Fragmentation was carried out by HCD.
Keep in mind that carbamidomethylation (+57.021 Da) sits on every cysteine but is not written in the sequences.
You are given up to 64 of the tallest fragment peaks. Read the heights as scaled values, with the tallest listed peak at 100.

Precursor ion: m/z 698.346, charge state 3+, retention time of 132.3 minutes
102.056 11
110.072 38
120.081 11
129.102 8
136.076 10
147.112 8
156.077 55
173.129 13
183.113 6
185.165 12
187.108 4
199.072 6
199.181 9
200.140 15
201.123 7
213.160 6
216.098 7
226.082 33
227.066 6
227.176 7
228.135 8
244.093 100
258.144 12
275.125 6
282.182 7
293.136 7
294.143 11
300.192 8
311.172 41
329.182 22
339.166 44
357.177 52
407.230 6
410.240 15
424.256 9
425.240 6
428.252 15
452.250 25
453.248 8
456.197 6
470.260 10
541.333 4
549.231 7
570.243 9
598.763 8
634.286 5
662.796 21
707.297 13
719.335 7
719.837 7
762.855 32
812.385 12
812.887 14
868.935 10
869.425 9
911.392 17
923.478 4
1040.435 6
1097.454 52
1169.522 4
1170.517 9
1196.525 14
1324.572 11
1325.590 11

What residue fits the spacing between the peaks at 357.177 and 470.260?
The spacing comes out at 113.083. That corresponds to leucine or isoleucine (L/I), residue mass 113.084.

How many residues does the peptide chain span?
It has 19 residues.

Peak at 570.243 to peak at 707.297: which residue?
They sit 137.054 apart, and that matches histidine (H) (residue mass 137.059).

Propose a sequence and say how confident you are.
ENILVSLGAVGEGFHNYHH, 0.99

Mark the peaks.
102.056 is a1 | 110.072 is immonium H | 120.081 is immonium F | 136.076 is immonium Y | 156.077 is y1 | 173.129 is internal-SL-28 | 183.113 is internal-SL-18 | 185.165 is internal-LV-28 | 187.108 is internal-VS | 199.181 is internal-IL-28 | 200.140 is internal-NI-28 | 201.123 is internal-SL | 213.160 is internal-LV | 216.098 is a2 | 226.082 is b2-18 | 227.066 is b2-17 | 227.176 is internal-IL | 228.135 is internal-NI | 244.093 is b2 | 258.144 is internal-SLG | 275.125 is y2-18 | 282.182 is internal-LVS-18 | 293.136 is y2 | 300.192 is internal-LVS | 329.182 is a3 | 339.166 is b3-18 | 357.177 is b3 | 452.250 is b4-18 | 456.197 is y3 | 470.260 is b4 | 549.231 is y9^2 | 570.243 is y4 | 598.763 is y10^2 | 634.286 is y11^2 | 662.796 is y12^2 | 707.297 is y5 | 719.335 is y13^2 | 719.837 is y13^2 iso1 | 762.855 is y14^2 | 812.385 is y15^2 | 812.887 is y15^2 iso1 | 868.935 is y16^2 | 911.392 is y7 | 1040.435 is y8 | 1097.454 is y9 | 1196.525 is y10 | 1324.572 is y12

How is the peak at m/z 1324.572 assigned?
Ion: y12. m/z: 1324.572. Corresponds to the last 12 residues (GAVGEGFHNYHH), charge 1+.

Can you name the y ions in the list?
y1, y2, y3, y4, y5, y7, y8, y9, y10, y11, y12, y13, y14, y15 and y16.